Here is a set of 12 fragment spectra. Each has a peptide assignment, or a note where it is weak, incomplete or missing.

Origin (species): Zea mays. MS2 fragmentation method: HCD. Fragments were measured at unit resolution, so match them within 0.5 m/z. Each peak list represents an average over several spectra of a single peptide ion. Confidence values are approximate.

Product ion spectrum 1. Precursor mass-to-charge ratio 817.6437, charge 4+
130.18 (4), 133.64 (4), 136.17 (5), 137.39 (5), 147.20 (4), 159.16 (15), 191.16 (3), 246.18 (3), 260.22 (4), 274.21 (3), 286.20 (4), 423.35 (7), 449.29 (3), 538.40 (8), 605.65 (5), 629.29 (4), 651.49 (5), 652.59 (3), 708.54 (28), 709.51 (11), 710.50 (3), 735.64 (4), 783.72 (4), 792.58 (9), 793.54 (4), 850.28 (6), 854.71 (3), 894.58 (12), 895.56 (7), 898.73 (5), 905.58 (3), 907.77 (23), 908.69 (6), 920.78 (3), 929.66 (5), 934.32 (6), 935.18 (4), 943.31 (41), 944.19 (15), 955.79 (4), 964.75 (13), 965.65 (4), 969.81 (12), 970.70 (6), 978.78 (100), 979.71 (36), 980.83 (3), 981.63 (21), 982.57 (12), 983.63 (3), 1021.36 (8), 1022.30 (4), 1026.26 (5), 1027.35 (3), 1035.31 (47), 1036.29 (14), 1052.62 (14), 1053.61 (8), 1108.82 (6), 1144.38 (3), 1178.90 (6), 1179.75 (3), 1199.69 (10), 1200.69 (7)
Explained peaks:
147.20  y1 +K
260.22  y2 +L
423.35  y3 +Y
538.40  y4 +D
651.49  y5 +I
708.54  y6 +G
894.58  y7 +W
981.63  y8 +S
1052.62  y9 +A
1199.69  y10 +F
964.75  y17^2+
735.64  b13^2+
907.77  b16^2+ +NDD
943.31  b17^2+ +A
978.78  b18^2+ +A
1035.31  b19^2+ +I
1108.82  b20^2+ +F
1144.38  b21^2+ +A
130.18  y1-NH3
969.81  b18-H2O^2+
792.58  b14^2+ or b6
136.17  Y immonium
159.16  W immonium
709.51  y6 13C
895.56  y7 13C
982.57  y8 13C
1053.61  y9 13C
1200.69  y10 13C
Match: FTC(cam)QVRPGSLGHENDDAAIFASWGIDYLK
ID confidence: 0.99
Molecular formula: C146H215N39O45S | Bonds covered: 15 of 28 | Order taken from the database: F1-H12, N14-D16

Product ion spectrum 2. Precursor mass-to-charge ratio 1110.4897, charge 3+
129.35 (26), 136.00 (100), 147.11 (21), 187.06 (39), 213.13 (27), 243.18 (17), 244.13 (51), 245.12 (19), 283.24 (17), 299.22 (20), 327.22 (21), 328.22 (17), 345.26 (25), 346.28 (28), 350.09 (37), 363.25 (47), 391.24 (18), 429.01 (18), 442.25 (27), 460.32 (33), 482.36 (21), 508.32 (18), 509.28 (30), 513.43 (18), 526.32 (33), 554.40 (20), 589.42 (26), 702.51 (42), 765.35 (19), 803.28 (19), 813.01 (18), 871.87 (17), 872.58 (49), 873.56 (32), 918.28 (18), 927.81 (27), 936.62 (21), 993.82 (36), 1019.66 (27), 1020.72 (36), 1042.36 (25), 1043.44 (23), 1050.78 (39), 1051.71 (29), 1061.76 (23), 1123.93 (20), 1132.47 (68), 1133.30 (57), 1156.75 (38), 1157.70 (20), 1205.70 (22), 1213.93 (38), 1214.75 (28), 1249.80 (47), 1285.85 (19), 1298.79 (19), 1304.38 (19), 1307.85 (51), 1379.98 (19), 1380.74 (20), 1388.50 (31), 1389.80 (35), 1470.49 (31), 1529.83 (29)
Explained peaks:
147.11  y1 +K
346.28  y3 +QA
460.32  y4 +N
589.42  y5 +E
702.51  y6 +I
872.58  y8 +GI
1019.66  y9 +F
1156.75  y10 +H
1285.85  y11 +E
1529.83  y13 +N(deam)E
765.35  y13^2+
936.62  y16^2+ +QTL
993.82  y17^2+ +D
1050.78  y18^2+ +N
1132.47  y19^2+ +Y
1213.93  y20^2+ +Y
1249.80  y21^2+ +A
1388.50  y23^2+ +YD
1470.49  y24^2+ +Y
187.06  b2 +GE
244.13  b3 +G
391.24  b4 +F
554.40  b5 +Y
442.25  y4-H2O
813.01  y14-H2O^2+
363.25  a4
526.32  a5
136.00  Y immonium
873.56  y8 13C
1157.70  y10 13C
Match: GEGFYYDAYYNDQTLN(deam)EEHFGIIENQAK
ID confidence: 0.70
Alternatives: GEGFYYDAYYNDQ(deam)TLNEEHFGIIENQAK 0.20; GEGFYYDAYYN(deam)DQTLNEEHFGIIENQAK 0.10
Too few site-determining ions to place the modification firmly.

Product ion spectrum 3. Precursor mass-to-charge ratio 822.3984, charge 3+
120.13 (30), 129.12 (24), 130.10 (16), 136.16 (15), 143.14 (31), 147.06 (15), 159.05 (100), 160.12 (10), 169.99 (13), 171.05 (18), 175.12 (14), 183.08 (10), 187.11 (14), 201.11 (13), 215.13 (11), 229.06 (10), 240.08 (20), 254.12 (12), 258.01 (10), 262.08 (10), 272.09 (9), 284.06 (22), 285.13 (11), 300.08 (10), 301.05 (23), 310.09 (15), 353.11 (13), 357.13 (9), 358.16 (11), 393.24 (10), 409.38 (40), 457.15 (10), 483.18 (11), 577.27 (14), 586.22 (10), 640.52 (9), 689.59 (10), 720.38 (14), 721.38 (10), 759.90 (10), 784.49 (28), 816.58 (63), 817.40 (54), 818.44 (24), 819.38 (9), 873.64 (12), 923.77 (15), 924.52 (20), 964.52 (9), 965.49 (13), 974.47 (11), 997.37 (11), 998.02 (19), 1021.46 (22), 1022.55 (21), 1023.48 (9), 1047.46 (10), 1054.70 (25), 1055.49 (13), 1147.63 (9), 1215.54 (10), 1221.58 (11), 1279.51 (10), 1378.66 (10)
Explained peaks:
147.06  y1 +K
310.09  y2 +Y
457.15  y3 +M(ox)
229.06  y3^2+
586.22  y4 +E
1279.51  y10
640.52  y10^2+
1378.66  y11 +V
873.64  y15^2+
923.77  y16^2+ +T
997.37  y17^2+ +F
171.05  b2 +GI
357.13  b3 +W
720.38  b6 +N(deam)FT
129.12  y1-H2O
143.14  a2
120.13  F immonium
136.16  Y immonium
159.05  W immonium
Match: GIWN(deam)FTNPGVVSHNEILEM(ox)YK
ID confidence: 0.65
Alternatives: GIWNFTN(deam)PGVVSHNEILEM(ox)YK 0.35
Too few site-determining ions to place the modification firmly.

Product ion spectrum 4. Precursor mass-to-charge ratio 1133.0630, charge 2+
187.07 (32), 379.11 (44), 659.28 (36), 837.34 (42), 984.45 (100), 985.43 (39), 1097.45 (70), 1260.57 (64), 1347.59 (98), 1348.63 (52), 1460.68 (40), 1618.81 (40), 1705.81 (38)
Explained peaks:
837.34  y7
984.45  y8 +F
1097.45  y9 +I
1260.57  y10 +Y
1347.59  y11 +S
1460.68  y12 +L
1618.81  y14 +GT
1705.81  y15 +S
985.43  y8 13C
1348.63  y11 13C
Match: IEGIFSGTLSYIFNNFEGTR
ID confidence: 0.90
Molecular formula: C104H153N25O32 | Bonds covered: 8 of 19 | Protein match: Bifunctional aspartokinase/homoserine dehydrogenase 2, chloroplastic (AKHSDH2, P49080) | Order taken from the database: I1-F5, G7-T8, N14-R20

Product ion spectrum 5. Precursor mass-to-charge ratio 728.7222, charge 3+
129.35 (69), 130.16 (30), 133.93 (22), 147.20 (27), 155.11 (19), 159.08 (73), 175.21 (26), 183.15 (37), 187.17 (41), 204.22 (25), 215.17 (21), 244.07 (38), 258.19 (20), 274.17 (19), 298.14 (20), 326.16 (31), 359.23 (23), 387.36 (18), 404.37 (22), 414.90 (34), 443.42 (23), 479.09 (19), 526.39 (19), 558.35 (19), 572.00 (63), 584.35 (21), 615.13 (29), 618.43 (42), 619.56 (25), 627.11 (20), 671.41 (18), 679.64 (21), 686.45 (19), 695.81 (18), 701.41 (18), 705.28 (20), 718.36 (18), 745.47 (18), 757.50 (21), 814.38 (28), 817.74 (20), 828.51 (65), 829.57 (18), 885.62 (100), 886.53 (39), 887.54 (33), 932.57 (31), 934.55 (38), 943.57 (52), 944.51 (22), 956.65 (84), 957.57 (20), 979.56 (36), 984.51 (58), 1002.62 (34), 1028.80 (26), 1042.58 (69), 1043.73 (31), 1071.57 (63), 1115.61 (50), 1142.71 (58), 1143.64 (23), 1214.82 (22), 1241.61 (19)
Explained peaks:
147.20  y1 +K
618.43  y5
828.51  y7 +PL
885.62  y8 +G
956.65  y9 +A
479.09  y9^2+
1142.71  y10 +W
572.00  y10^2+
1241.61  y11 +V
1028.80  y19^2+
701.41  b7
814.38  b8 +L
943.57  b9 +E
1042.58  b10 +V
615.13  b11^2+ +W
932.57  b18-H2O^2+
414.90  y11^3+ or y7^2+
443.42  b4 or y8^2+
159.08  W immonium
829.57  y7 13C
886.53  y8 13C
944.51  b9 13C
957.57  y9 13C
1043.73  b10 13C
1143.64  y10 13C
Match: KVQSSNGLEVWAGPLSNNRK
ID confidence: 0.99
Molecular formula: C94H154N30O30 | Bonds covered: 10 of 19 | Order taken from the database: V2-G7, P14-L15, S16-R19

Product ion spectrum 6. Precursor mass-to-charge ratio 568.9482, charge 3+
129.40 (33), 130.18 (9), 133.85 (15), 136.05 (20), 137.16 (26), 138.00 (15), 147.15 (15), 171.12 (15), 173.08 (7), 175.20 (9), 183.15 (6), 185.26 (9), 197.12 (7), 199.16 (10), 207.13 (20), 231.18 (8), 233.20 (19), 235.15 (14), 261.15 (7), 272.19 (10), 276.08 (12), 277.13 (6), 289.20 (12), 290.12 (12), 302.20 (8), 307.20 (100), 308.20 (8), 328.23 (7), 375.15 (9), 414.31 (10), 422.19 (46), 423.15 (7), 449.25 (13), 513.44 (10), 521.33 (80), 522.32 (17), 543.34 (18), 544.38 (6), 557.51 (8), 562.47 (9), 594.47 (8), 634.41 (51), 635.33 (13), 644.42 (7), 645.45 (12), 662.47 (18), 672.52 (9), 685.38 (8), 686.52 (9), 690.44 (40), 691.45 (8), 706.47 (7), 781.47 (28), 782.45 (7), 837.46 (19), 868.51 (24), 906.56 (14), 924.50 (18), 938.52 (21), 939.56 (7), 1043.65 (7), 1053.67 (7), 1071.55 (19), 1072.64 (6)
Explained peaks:
147.15  y1 +K
307.20  y2 +C(cam)
422.19  y3 +D
521.33  y4 +V
261.15  y4^2+
634.41  y5 +I
781.47  y6 +F
868.51  y7 +S
414.31  b4
543.34  b5 +E
272.19  b5^2+
690.44  b6 +F
837.46  b7 +F
924.50  b8 +S
1071.55  b9 +F
289.20  y2-H2O
423.15  y3 13C
522.32  y4 13C
544.38  b5 13C
635.33  y5 13C
691.45  b6 13C
782.45  y6 13C
1072.64  b9 13C
Match: KIGDEFFSFIVDC(cam)K
ID confidence: 0.99
Molecular formula: C79H117N17O23S | Bonds covered: 10 of 13 | Order taken from the database: K1-D4

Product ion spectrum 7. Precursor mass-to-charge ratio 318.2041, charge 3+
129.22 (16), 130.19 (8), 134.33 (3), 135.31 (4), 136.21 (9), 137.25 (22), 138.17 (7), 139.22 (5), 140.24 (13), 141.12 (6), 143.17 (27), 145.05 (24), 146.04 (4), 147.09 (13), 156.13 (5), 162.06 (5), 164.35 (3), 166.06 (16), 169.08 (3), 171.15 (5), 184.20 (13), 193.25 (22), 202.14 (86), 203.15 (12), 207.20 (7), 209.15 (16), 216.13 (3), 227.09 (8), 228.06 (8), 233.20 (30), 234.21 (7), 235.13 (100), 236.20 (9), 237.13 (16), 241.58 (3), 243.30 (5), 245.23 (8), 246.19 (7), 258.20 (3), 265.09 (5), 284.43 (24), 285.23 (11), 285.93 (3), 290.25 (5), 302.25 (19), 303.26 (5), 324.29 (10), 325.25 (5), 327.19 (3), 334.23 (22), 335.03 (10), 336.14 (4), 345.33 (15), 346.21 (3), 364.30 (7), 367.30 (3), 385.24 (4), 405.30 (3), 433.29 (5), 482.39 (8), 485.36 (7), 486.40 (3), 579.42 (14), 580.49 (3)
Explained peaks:
147.09  y1 +K
345.33  y3 +VV
482.39  y4 +H
579.42  y5 +P
129.22  y1-H2O
233.20  a2
580.49  y5 13C
Match: IFLPHVVK
ID confidence: 0.90
Molecular formula: C48H77N11O9 | Bonds covered: 4 of 7 | Order taken from the database: I1-L3

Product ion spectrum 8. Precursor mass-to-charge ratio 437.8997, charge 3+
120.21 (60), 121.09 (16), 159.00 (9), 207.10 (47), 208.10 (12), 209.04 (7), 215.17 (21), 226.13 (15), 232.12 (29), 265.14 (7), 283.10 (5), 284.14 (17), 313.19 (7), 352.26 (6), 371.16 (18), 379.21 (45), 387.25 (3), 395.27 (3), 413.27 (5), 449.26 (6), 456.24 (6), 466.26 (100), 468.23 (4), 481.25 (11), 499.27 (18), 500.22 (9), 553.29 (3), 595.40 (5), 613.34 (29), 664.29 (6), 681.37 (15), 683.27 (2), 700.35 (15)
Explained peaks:
232.12  y2 +GR
379.21  y3 +F
466.26  y4 +S
613.34  y5 +F
700.35  y6 +S
226.13  b2 +KP
207.10  b3^2+ +W
499.27  b4 +S
215.17  y2-NH3
449.26  y4-NH3
683.27  y6-NH3
395.27  b3-NH3
481.25  b4-H2O
681.37  b6-H2O
120.21  F immonium
159.00  W immonium
Match: KPWSLSFSFGR
ID confidence: 0.80
Alternatives: KPW(ox)ALSFSFGR 0.10

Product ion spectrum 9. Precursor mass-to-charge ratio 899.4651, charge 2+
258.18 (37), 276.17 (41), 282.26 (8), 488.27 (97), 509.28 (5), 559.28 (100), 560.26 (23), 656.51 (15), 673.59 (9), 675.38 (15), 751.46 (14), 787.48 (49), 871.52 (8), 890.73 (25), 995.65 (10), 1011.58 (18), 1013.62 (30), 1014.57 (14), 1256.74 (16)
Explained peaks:
276.17  y2 +EK
488.27  y4 +PD
559.28  y5 +A
787.48  y7 +ID
1013.62  y9 +II
1256.74  y11 +NE
656.51  b6
1011.58  b9 +EII
258.18  y2-H2O
995.65  y9-H2O
282.26  b3-NH3
890.73  prec-H2O^2+
560.26  y5 13C
1014.57  y9 13C
Match: GKIENNEIIIDAPDEK
ID confidence: 0.90
Molecular formula: C77H128N20O29 | Bonds covered: 7 of 15 | Order taken from the database: G1-N5, I10-D11, P13-D14, E15-K16

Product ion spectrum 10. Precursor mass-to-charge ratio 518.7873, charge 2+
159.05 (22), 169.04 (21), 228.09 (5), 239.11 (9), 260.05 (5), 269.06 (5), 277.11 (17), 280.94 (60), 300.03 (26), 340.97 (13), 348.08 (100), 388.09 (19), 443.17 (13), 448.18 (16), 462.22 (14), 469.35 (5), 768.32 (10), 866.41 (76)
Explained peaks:
348.08  y3 +SNK
866.41  y7
300.03  b3 +GIE
443.17  y4-H2O
Match: GIEYLLSNK
ID confidence: 0.90
Molecular formula: C47H77N11O15 | Bonds covered: 3 of 8 | Order taken from the database: G1-I2, Y4-L6, S7-K9

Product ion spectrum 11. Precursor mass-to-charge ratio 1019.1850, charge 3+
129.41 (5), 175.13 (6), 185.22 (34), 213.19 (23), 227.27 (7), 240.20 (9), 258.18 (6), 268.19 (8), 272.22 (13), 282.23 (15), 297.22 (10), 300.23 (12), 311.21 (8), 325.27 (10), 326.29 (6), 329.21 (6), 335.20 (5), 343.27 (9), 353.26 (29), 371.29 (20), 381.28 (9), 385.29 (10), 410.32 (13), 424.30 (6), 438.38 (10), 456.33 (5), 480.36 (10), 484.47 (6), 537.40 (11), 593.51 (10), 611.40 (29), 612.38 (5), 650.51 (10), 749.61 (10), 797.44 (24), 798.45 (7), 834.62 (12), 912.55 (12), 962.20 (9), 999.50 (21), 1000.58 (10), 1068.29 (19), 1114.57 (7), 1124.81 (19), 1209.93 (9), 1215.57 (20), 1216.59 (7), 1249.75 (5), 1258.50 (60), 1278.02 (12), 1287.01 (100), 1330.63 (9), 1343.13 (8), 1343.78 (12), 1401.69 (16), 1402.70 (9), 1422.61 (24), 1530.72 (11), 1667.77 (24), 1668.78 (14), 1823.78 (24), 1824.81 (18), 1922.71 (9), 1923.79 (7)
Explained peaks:
175.13  y1 +R
335.20  y2 +C(cam)
611.40  y4 +YI
797.44  y6 +AD
999.50  y8 +SD
1114.57  y9 +D
1215.57  y10 +T
1330.63  y11 +D
1401.69  y12 +A
1530.72  y13 +E
1667.77  y14 +H
834.62  y14^2+
1823.78  y16 +GV
962.20  y17^2+ +V
1068.29  y19^2+ +VL
1124.81  y20^2+ +L
1209.93  y22^2+ +GL
1258.50  y23^2+ +P
1287.01  y24^2+ +G
1343.13  y25^2+ +I
1422.61  y27^2+ +SA
213.19  b2 +IV
300.23  b3 +S
371.29  b4 +A
484.47  b5 +I
282.23  b3-H2O
353.26  b4-H2O
185.22  a2
272.22  a3
343.27  a4
456.33  a5
912.55  y7 or y16^2+
612.38  y4 13C
798.45  y6 13C
1000.58  y8 13C
1216.59  y10 13C
1402.70  y12 13C
1668.78  y14 13C
1824.81  y16 13C
Match: IVSAIGPGLLVLVGVHEADTDSDADYIC(cam)R
ID confidence: 0.99
Molecular formula: C133H215N35O45S | Bonds covered: 21 of 28 | Order taken from the database: I1-V2, G8-L9, V11-L12, G14-V15, S22-D23, A24-D25, Y26-I27

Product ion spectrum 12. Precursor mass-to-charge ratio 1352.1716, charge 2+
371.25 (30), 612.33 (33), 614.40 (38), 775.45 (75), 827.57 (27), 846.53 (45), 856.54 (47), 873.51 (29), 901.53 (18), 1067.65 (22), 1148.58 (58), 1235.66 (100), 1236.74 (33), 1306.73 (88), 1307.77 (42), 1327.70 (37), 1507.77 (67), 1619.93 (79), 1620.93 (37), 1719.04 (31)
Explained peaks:
1148.58  y11
1235.66  y12 +S
1306.73  y13 +A
1619.93  y16 +LAE
1719.04  y17 +V
371.25  b4
614.40  b6 +DQ
856.54  b8 +EL
827.57  y8-H2O
1067.65  b10-NH3
1236.74  y12 13C
1307.77  y13 13C
1620.93  y16 13C
Match: ILSGDQELEVLAEASGFVGEGTEQPK
ID confidence: 0.90
Molecular formula: C117H187N29O44 | Bonds covered: 8 of 25 | Order taken from the database: I1-G4, D5-Q6, E7-L8, L11-E13, G16-K26